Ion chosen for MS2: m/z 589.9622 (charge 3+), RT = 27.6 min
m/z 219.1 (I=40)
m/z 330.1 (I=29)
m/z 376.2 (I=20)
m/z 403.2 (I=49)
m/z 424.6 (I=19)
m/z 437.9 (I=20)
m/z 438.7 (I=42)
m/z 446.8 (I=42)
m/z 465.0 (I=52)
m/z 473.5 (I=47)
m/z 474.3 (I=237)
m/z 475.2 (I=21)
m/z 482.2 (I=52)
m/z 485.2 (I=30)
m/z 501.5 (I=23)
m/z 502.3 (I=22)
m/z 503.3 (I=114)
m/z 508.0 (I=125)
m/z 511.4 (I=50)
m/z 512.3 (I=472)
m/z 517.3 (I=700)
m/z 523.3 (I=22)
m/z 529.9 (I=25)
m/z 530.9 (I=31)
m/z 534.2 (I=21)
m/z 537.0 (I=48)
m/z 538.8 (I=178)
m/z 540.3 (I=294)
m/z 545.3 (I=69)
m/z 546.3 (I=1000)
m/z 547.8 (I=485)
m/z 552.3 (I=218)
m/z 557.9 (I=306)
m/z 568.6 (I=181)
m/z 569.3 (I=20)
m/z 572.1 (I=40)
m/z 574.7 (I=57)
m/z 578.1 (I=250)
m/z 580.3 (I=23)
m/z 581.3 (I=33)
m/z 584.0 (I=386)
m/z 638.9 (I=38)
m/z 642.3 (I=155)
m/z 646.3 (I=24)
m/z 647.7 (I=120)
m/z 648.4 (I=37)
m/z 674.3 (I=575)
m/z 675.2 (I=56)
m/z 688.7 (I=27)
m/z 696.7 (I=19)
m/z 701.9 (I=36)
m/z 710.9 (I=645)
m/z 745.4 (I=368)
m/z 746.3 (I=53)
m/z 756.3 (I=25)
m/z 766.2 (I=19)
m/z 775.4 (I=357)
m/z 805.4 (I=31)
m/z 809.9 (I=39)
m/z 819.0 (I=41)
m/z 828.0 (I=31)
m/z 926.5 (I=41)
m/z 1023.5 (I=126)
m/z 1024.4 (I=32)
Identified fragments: y2 219.1 | y4 485.2 | y6 756.3 | y8 926.5 | y9 1023.5 | y9^2+ 512.3 | y10^2+ 547.8 | y12^2+ 647.7 | b2 474.3 | b3 545.3 | b4 674.3 | b5 745.4 | b10^2+ 642.3 | b11^2+ 710.9 | b12^2+ 775.4 | b13^2+ 819.0 | b13^3+ 546.3 | y3-H2O 330.1 | y9-H2O^2+ 503.3 | y10-H2O^2+ 538.8 | a3 517.3 | a4 646.3 | precursor-H2O^3+ 584.0 | b2 13C 475.2 | b4 13C 675.2 | b5 13C 746.3 | y9 13C 1024.4
Call: (+229.16)-EDAEAPGIRDHESL
Est. probability: 0.99
Elemental formula: C71[13C]4H119N20[15N]O28
Theoretical neutral mass: 1766.8638 Da
Precursor error: +0.6 ppm
Intensity explained: 73%
Bond coverage: 10 of 13
Organism: Homo sapiens
Precursor neutral mass: 1766.865 Da

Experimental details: The biological source of the sample is Homo sapiens. The sample: run type: fraction series; strain: Jurkat; material: cells; health: T-cell acute lymphoblastic leukemia cell line; time: 4 hours; tmt channels: vehicle (DMSO) x3, ALV1 1 µM, ALV2 1 µM; fraction: 1. Proteins were cut into peptides with trypsin. MS2 spectra: CID, acquired on Orbitrap Fusion Lumos. Fragments were measured at unit resolution, so match them within 0.5 m/z.